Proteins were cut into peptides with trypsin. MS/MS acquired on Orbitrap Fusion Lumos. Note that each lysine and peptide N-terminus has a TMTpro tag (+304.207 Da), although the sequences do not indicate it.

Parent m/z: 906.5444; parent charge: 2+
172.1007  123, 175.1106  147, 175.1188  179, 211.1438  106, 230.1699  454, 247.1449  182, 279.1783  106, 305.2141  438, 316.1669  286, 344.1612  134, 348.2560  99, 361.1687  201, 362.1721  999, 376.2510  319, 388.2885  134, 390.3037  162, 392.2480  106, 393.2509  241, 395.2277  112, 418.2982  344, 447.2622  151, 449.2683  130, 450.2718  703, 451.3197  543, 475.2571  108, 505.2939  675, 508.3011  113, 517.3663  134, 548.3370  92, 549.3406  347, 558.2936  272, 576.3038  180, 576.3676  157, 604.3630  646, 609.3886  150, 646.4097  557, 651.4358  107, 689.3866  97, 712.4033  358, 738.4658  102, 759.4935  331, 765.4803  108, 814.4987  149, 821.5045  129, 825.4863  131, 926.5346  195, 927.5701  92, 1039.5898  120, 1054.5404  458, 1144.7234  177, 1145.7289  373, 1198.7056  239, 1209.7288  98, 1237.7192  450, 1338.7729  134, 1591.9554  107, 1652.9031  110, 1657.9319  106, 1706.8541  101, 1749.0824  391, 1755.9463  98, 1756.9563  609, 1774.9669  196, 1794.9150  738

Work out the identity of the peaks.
{"451.3197": "y(1) +K", "651.4358": "y(3) +SI", "738.4658": "y(4) +S", "376.2510": "b(1) +A", "505.2939": "b(2) +E", "604.3630": "b(3) +V", "814.4987": "b(5) +PL", "821.5045": "y(5)-CH4SO", "1144.7234": "y(8)-CH4SO", "348.2560": "a(1)", "576.3676": "a(3)", "305.2141": "whole tag"}

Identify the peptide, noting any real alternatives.
AEVPLIM[Oxidation]SSIK
Est. probability: 0.99

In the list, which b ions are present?
b1, b2, b3 and b5.

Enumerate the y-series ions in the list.
y1, y3 and y4.

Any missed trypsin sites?
The peptide contains none.